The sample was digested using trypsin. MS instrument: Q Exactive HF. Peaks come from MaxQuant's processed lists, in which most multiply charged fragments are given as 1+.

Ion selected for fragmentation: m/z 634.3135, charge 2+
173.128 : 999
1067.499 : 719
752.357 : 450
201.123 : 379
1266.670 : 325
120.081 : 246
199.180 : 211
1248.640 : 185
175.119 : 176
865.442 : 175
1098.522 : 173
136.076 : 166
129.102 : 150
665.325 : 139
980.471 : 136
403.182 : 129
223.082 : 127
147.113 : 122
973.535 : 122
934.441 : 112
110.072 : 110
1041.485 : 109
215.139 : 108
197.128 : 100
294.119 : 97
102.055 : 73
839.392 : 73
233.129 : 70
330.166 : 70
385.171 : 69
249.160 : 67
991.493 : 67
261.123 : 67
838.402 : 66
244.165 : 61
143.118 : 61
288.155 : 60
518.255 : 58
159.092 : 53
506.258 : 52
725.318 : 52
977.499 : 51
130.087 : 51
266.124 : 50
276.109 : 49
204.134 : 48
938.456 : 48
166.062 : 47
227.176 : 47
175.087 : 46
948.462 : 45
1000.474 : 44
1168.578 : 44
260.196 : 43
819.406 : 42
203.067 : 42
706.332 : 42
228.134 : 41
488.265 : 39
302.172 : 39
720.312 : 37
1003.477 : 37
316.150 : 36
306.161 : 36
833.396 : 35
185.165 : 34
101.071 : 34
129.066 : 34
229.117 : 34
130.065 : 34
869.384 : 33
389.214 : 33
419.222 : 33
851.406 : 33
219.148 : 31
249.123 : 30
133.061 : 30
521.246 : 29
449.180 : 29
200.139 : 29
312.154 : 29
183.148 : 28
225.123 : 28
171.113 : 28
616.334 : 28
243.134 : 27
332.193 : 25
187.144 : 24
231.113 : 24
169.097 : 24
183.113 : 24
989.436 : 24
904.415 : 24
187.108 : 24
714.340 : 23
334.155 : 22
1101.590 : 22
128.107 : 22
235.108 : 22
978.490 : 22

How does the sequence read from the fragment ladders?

The precursor ion (m/z 634.3135, charge 2+) has a neutral mass of 1266.612 Da.

Reading the y ions from the C-terminus, with water plus a proton (19.018) as the start:
y1 175.119: +156.101 = R
y3 389.214: +214.095 = tentatively D + V, order unknown
y4 518.255: +129.041 = E
y5 665.325: +147.070 = F
y6 752.357: +87.032 = S
y7 865.442: +113.085 = L/I
y8 980.471: +115.029 = D
y9 1067.499: +87.028 = S
Subtract the last y ion from the whole peptide (MH+): 200.12 = tentatively L/I + S, or T + V, order unknown

b series, read from the N-terminus, starting from a proton (1.007):
b2 201.123: +200.116 = tentatively L/I + S, or T + V, order unknown
b3 288.155: +87.032 = S
b4 403.182: +115.027 = D

These singly charged ions give only part of the sequence: [200.116]SDLSFE[214.095]R. L = Leu or Ile.

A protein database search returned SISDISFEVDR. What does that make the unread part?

200.116: SI, 200.116 by calculation
214.095: VD, 214.095 by calculation
Calculated mass 1266.609 Da; observed 1266.612 Da.

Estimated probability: 0.99
Fragment matches:
mz,ion
175.119,y1
389.214,y3
518.255,y4
665.325,y5
752.357,y6
865.442,y7
980.471,y8
1067.499,y9
201.123,b2
288.155,b3
403.182,b4
183.113,b2-18
385.171,b4-18
173.128,a2
203.067,internal-SD
229.117,internal-DI
235.108,internal-SF
316.150,internal-ISD
102.055,immonium E
120.081,immonium F